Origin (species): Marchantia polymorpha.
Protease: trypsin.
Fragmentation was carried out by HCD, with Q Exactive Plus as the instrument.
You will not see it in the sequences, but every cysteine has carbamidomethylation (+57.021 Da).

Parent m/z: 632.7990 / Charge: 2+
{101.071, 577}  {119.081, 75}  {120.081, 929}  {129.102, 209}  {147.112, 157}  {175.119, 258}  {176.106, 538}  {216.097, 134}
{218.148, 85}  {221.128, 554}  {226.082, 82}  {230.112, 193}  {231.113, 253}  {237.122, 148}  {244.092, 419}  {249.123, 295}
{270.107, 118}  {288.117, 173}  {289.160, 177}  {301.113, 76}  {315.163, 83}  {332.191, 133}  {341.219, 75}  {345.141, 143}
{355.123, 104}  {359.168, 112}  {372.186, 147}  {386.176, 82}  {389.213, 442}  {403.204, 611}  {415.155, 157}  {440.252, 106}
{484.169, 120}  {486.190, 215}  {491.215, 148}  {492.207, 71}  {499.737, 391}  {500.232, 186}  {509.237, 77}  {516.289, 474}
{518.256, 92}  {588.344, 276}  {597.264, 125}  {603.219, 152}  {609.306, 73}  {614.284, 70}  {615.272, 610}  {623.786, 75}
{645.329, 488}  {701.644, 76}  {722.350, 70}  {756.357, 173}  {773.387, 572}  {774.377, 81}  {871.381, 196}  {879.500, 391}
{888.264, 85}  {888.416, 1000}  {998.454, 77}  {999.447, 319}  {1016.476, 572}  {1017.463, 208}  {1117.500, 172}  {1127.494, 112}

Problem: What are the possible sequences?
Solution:
- FTQDQEINNR (99%)

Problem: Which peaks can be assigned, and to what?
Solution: 888.416 y7, 120.081 immonium F, 403.204 y3, 101.071 immonium Q, 1016.476 y8, 773.387 y6, 221.128 a2, 645.329 y5, 516.289 y4, 244.092 internal QD, 499.737 y8-H2O^2, 999.447 y8-NH3, 249.123 b2, 175.119 y1, 231.113 b2-H2O, 871.381 y7-NH3, 230.112 internal TQ, 500.232 y8-NH3^2, 289.160 y2, 756.357 y6-NH3, 345.141 internal TQD, 216.097 internal QD-CO, 359.168 b3-H2O, 386.176 y3-NH3, 998.454 y8-H2O, 492.207 b4